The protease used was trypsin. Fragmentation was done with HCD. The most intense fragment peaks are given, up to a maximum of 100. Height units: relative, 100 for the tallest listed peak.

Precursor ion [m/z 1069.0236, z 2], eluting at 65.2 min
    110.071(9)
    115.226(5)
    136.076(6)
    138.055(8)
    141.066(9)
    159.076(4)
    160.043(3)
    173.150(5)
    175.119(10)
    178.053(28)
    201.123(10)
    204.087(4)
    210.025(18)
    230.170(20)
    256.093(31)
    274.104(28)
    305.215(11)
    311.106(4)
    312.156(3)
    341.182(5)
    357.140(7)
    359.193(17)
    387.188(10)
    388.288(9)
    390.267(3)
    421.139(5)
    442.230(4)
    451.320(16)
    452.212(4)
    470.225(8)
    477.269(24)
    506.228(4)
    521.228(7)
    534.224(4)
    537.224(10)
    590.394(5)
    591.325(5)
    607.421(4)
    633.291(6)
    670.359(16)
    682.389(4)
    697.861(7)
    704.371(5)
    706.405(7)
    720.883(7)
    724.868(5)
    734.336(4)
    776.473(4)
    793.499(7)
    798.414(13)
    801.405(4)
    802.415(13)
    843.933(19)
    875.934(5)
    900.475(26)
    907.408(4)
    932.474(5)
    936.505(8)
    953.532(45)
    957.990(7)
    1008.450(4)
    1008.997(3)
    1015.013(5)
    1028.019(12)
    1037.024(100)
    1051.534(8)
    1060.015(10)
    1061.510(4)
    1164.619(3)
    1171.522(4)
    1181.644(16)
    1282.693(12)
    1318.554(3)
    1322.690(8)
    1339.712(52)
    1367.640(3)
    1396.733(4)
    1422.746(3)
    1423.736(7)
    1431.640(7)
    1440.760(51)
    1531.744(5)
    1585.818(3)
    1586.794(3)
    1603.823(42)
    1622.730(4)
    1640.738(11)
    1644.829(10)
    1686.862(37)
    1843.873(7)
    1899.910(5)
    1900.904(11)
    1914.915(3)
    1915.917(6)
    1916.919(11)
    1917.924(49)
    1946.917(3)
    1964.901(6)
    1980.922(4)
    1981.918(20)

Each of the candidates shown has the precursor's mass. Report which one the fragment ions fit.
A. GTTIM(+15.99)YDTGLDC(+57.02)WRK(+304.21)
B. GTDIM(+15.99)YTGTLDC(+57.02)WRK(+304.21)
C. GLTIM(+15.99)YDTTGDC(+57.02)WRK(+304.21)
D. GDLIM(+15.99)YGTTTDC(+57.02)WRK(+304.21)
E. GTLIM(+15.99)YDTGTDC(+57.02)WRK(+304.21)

GTDIM(+15.99)YTGTLDC(+57.02)WRK(+304.21), labeled B.

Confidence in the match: almost certain, 99%
Fragment assignments: 136.076 = imm. Y; 141.066 = b2-H2O; 159.076 = b2; 256.093 = b3-H2O; 274.104 = b3; 305.215 = tag ion; 359.193 = a4; 387.188 = b4; 451.320 = y1; 470.225 = b5-CH4SO; 506.228 = a5; 534.224 = b5; 590.394 = y2-NH3; 607.421 = y2; 633.291 = b6-CH4SO; 670.359 = y8²⁺; 720.883 = y9²⁺; 734.336 = b7-CH4SO; 776.473 = y3-NH3; 793.499 = y3; 802.415 = y10²⁺; 843.933 = y11-CH4SO²⁺; 875.934 = y11²⁺; 900.475 = y12-CH4SO²⁺; 932.474 = y12²⁺; 936.505 = y4-NH3; 953.532 = y4; 1037.024 = precursor-CH4SO²⁺; 1051.534 = y5-NH3; 1060.015 = precursor-H2O²⁺; 1164.619 = y6-NH3; 1181.644 = y6; 1282.693 = y7; 1322.690 = y8-NH3; 1339.712 = y8; 1422.746 = y9-H2O; 1423.736 = y9-NH3; 1440.760 = y9; 1585.818 = y10-H2O; 1586.794 = y10-NH3; 1603.823 = y10; 1622.730 = b14-CH4SO; 1686.862 = y11-CH4SO